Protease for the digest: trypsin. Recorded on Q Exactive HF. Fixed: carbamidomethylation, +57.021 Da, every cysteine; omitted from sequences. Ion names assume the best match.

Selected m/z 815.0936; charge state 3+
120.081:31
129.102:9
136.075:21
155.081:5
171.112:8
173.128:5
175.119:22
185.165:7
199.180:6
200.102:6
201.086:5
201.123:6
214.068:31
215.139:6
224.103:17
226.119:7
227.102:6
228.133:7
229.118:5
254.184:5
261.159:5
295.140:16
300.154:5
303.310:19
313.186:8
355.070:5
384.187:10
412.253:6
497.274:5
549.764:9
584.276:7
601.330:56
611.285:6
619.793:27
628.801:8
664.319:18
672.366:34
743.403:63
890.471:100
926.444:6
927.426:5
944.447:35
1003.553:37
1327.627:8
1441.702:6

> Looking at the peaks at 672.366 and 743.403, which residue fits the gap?
The two peaks differ by 71.037; this matches alanine (A), residue mass 71.037.

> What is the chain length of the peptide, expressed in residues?
Its length is 23 residues.

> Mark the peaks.
  175.119 y1
  601.330 y5
  672.366 y6
  743.403 y7
  890.471 y8
  1003.553 y9
  200.102 b2
  313.186 b3
  412.253 b4
  944.447 b8
  1327.627 b13
  926.444 b8-H2O
  927.426 b8-NH3
  155.081 internal PG
  173.128 internal VT-CO
  201.123 internal VT
  226.119 internal QP
  227.102 internal PE
  229.118 internal VE
  261.159 internal IF
  384.187 internal PGSAA
  497.274 internal PGSAAL
  120.081 imm. F

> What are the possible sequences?
QALVEQM(ox)QPGSAALIFAAPEVTR, probability 0.99

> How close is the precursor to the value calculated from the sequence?
A theoretical m/z of 815.0932 puts the error at +0.5 ppm.